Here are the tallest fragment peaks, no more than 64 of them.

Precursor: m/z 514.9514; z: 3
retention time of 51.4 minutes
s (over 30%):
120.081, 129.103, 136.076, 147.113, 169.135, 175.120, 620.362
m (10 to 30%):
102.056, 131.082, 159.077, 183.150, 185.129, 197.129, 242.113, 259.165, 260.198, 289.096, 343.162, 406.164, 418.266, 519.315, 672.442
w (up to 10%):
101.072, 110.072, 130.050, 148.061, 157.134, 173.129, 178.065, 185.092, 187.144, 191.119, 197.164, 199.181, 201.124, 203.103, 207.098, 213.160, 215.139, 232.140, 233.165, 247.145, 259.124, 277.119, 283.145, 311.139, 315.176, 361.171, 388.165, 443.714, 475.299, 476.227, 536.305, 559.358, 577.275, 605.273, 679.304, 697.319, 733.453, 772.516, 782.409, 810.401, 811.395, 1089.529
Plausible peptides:
1. KYFEELITTGTIK	very strong, 99%
Formula: C72H115N15O22 | Intensity explained: 49% | Bonds covered: 7 of 12 | Source protein: LD-carboxypeptidase (HMPREF9195_01464, A0AA87TET6) | Protein positions: 151-163
Peak assignments:
m/z 102.056: imm(E)
m/z 120.081: imm(F)
m/z 129.103: y1-H2O
m/z 136.076: imm(Y)
m/z 147.113: y1
m/z 201.124: y4-NH3^2
m/z 260.198: y2
m/z 361.171: int TTGT
m/z 406.164: int FEE
m/z 418.266: y4
m/z 519.315: y5
m/z 620.362: y6
m/z 679.304: b5-H2O
m/z 697.319: b5
m/z 733.453: y7
m/z 782.409: a6
m/z 810.401: b6

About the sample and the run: Cleavage enzyme: trypsin. Mass spectrometer used: Q Exactive.